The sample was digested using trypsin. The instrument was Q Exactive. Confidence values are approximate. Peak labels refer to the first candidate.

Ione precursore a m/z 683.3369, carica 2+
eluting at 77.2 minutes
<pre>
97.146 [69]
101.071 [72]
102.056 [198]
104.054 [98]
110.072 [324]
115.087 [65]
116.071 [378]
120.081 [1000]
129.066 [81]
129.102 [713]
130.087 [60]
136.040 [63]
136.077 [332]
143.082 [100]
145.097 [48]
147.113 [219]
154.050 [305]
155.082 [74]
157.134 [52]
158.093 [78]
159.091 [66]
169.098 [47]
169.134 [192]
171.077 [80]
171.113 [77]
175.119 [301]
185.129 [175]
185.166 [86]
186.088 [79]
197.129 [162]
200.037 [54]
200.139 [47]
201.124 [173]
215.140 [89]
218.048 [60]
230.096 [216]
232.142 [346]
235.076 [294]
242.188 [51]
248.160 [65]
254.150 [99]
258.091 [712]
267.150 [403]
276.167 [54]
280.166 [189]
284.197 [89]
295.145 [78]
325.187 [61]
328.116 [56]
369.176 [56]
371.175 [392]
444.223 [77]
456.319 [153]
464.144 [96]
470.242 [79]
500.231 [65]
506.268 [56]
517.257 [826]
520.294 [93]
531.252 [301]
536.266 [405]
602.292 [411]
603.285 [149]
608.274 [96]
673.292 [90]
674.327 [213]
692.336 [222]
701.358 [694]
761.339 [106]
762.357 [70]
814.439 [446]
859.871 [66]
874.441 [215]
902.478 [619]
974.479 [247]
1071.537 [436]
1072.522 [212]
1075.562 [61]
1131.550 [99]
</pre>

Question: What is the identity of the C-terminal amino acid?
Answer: R, arginine.

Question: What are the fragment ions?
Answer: 175.12 is y1, 232.14 is y2, 444.22 is y4, 531.25 is y5, 602.29 is y6, 701.36 is y7, 814.44 is y8, 974.48 is y9, 1071.54 is y10, 536.27 is y10^2+, 295.15 is b2, 158.09 is y1-NH3, 267.15 is a2, 674.33 is p-H2O^2+, 284.20 is IVA internal, 371.18 is PC(cam)I internal, 470.24 is PC(cam)IV internal, 120.08 is imm(F)

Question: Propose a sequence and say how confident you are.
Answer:
1) FFPC(cam)IVASPDGR: near certain

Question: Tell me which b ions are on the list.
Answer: b2.

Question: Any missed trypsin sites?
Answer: None.

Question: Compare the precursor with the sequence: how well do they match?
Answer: We calculate m/z 683.3346, so the error is +3.3 ppm.